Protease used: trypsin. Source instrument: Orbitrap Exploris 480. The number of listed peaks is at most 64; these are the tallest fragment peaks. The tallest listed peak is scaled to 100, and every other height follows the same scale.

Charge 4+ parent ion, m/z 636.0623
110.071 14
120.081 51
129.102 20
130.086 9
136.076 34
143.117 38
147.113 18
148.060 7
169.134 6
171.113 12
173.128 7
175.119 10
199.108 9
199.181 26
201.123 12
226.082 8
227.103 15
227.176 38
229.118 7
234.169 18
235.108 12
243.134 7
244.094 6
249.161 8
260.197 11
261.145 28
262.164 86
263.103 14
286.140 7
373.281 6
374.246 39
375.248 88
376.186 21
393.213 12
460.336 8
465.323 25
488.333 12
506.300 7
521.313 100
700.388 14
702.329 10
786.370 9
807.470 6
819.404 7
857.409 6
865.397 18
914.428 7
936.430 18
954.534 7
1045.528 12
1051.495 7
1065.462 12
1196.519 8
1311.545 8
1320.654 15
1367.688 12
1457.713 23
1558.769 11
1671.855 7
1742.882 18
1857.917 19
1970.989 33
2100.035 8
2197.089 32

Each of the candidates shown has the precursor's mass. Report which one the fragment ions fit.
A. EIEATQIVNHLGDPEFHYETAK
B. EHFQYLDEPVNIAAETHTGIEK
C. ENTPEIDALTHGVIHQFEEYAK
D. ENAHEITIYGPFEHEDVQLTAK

Option C.

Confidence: 99%
Assigned peaks: {"y1": 147.113, "y6": 786.370, "y7": 914.428, "y8": 1051.495, "y11": 1320.654, "y12": 1457.713, "y13": 1558.769, "y14": 1671.855, "y15": 1742.882, "y16": 1857.917, "y17": 1970.989, "y18": 2100.035, "y19": 2197.089, "b2": 244.094, "y1-18": 129.102, "y1-17": 130.086, "y2-17": 201.123, "b2-18": 226.082, "imm(H)": 110.071, "imm(F)": 120.081, "imm(Y)": 136.076}